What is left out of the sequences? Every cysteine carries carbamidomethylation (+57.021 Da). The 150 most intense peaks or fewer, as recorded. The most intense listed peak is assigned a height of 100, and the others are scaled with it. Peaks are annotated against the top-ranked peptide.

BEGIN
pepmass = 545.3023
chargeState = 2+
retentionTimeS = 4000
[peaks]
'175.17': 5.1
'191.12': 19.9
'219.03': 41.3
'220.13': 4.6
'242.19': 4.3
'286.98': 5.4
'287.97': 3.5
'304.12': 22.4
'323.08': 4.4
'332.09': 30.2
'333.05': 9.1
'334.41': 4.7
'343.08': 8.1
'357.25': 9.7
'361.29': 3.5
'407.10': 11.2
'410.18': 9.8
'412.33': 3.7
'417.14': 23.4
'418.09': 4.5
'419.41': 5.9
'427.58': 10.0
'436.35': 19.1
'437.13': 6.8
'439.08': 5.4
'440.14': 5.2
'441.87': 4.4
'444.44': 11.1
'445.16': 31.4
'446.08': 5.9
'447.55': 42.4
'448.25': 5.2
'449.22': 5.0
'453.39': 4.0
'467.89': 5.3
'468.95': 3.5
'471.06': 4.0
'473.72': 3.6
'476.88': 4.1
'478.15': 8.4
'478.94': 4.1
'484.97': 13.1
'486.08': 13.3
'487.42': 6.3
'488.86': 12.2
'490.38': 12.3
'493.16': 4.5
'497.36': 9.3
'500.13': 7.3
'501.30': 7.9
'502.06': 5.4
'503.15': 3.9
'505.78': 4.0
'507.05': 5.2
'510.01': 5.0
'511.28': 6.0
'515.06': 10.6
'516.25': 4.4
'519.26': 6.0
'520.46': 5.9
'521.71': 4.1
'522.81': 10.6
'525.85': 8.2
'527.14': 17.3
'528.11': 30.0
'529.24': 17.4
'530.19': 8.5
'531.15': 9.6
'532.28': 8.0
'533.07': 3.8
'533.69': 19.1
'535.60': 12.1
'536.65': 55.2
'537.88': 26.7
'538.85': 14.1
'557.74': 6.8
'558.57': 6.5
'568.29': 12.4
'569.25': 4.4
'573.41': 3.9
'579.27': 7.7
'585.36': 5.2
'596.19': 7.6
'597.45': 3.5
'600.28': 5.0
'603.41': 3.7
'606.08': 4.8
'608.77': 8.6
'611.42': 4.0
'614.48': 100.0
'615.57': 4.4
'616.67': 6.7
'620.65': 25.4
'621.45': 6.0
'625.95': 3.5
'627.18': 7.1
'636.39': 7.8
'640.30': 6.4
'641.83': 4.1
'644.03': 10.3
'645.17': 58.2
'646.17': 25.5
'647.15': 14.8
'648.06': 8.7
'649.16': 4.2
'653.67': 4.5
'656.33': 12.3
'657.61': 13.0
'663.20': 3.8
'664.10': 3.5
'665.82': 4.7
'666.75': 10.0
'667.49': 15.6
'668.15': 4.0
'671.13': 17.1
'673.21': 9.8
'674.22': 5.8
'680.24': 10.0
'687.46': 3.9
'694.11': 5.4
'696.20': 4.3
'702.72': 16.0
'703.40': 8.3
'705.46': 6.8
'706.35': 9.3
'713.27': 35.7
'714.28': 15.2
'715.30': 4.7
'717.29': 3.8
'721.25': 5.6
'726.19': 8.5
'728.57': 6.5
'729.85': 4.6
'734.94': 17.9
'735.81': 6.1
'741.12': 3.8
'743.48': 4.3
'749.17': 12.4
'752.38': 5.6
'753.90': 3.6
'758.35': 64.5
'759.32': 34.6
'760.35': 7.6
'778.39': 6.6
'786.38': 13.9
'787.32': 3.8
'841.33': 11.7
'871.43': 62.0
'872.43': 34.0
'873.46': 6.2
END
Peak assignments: y_3 at 417.14, y_5 at 645.17, y_6 at 758.35, y_7 at 871.43, y_7^2+ at 436.35, b_2 at 219.03, b_3 at 332.09, b_4 at 445.16, b_6 at 673.21, b_7 at 786.38, y_2 or a_3 at 304.12, prec-H2O^2+ at 536.65, y_3 isotope at 418.09, b_4 isotope at 446.08, y_5 isotope at 646.17, y_6 isotope at 759.32, b_7 isotope at 787.32, y_7 isotope at 872.43
Best match: SMIIDILER
Probability: 0.99
Modifications: none; Matched intensity: 31%; Backbone bonds with an ion: 5 of 8; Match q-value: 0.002; Stretches of unproven order: S1-M2, D5-I6, E8-R9

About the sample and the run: Protein cleavage by trypsin. Fragmented by CID. Low-resolution MS/MS; allow 0.5 m/z on fragment masses.